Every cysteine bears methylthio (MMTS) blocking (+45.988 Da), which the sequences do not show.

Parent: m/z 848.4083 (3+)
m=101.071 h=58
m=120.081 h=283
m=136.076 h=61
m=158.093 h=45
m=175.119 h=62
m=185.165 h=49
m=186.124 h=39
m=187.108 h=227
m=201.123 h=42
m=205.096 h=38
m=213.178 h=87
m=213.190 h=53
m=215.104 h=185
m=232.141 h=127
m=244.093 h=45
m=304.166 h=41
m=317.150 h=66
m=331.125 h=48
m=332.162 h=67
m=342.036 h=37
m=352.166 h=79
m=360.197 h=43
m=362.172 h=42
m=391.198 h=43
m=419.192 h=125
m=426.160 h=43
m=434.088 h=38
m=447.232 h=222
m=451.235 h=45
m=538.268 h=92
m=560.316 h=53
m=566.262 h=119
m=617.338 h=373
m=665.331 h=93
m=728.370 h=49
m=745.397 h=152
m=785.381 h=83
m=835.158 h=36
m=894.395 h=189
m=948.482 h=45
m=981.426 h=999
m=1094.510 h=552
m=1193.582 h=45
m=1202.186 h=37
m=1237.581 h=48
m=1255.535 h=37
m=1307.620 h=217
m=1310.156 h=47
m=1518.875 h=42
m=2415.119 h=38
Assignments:
- y1 +R, 175.119
- y2 +G, 232.141
- y3 +Q, 360.197
- y4 +S, 447.232
- y5 +L, 560.316
- y6 +G, 617.338
- y7 +Q, 745.397
- y8 +C, 894.395
- y9 +S, 981.426
- y10 +I, 1094.510
- y11 +V, 1193.582
- y12 +N, 1307.620
- b2 +DV, 215.104
- b3 +F, 362.172
- b4 +G, 419.192
- b5 +F, 566.262
- b6 +V, 665.331
- y1-17, 158.093
- y7-17, 728.370
- a2, 187.108
- a4, 391.198
- a5, 538.268
- int IS, 201.123
- int FG, 205.096
- int DQ, 244.093
- int VFG, 304.166
- int SDQ, 331.125
- int FGF, 352.166
- int VFGF, 451.235
- imm Q, 101.071
- imm F, 120.081
Proposed sequence: DVFGFVAGSDQLNVISCQGLSQGR
ID confidence: 0.99
Modified residues: only the fixed ones | Formula: C108H171N31O36S2 | Theoretical neutral mass: 2542.1944 Da | Error: +3.4 ppm | Explained intensity: 83% | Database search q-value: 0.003 | Residues the ladder does not order: D1-V2, A7-L12

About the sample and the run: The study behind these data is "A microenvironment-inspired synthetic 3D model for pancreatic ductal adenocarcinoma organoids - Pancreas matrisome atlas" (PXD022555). Sample: Mus musculus. Atlas of the normal mouse pancreas matrisome, built to inform a synthetic 3D matrix for pancreatic ductal adenocarcinoma organoids. Extracellular matrix proteins from normal pancreata of 10 C57BL/6 mice were profiled by label-free LC-MS/MS. Sample details: strain: C57BL/6; material: pancreas; health: normal; extract: extracellular matrix proteins. For digestion, trypsin was used. MS/MS acquired on Q Exactive HF-X.